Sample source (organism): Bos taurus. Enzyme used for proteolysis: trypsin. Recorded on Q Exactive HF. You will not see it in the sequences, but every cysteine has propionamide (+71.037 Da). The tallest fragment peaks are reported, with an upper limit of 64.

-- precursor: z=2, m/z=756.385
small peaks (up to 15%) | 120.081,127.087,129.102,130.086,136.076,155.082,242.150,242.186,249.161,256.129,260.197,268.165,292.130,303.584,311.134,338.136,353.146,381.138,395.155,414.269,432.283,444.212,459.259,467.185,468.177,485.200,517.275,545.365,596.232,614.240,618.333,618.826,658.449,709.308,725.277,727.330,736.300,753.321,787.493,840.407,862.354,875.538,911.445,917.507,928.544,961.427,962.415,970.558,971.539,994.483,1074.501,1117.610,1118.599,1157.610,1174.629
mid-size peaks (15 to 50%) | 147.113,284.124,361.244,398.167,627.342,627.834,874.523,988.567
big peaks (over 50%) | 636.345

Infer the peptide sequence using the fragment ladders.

The precursor is at m/z 756.385, its charge is 2+, and its neutral mass is 1510.755 Da.

The y ions, taken from the C-terminus, build up from water plus a proton (19.018):
y1 147.113: +128.095 = K
y2 260.197: +113.084 = L/I
y3 361.244: +101.047 = T
y4 432.283: +71.039 = A
y5 545.365: +113.082 = L/I
y6 658.449: +113.084 = L/I
y7 787.493: +129.044 = E
y8 874.523: +87.030 = S
y9 988.567: +114.044 = N
y10 1117.610: +129.043 = E
y11 1174.629: +57.019 = G
Gap between the last y ion and the whole peptide (MH+): 337.13 = a stretch that the mass alone does not identify

b series | from N-terminus | start H+ (1.007):
b(n) 338.136: +337.129 = a mass that would fit C(+71.04) + Y
b(n) 395.155: +57.019 = G
b(n) 725.277: +330.122 = a stretch that the mass alone does not identify

Reading, N- to C-terminus: (337.129 Da)GENSELLATLK (unresolved stretches are given as masses). Any L could be I.

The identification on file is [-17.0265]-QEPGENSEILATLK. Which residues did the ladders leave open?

- [-17.0265]-QEP: calculated 337.127, observed 337.129
The peptide's calculated mass is 1510.752 Da.

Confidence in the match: near certain
Peak labels: 147.113: y1, 260.197: y2, 361.244: y3, 432.283: y4, 545.365: y5, 658.449: y6, 787.493: y7, 874.523: y8, 988.567: y9, 1117.610: y10, 1174.629: y11, 636.345: y12²⁺, 338.136: b3, 395.155: b4, 725.277: b7, 129.102: y1-H2O, 130.086: y1-NH3, 242.186: y2-H2O, 414.269: y4-H2O, 970.558: y9-H2O, 971.539: y9-NH3, 1157.610: y11-NH3, 627.342: y12-H2O²⁺, 627.834: y12-NH3²⁺, 127.087: int. PG-CO, 155.082: int. PG, 284.124: int. EPG, 398.167: int. PGEN, 444.212: int. NSEI, 485.200: int. PGENS, 614.240: int. PGENSE
Likely also present: QFYDQALQQAIVDDDANNAK/3 at m/z 756.35, with 517.275: y5, 753.321: b6, 862.354: y8, 961.427: y9, 1074.501: y10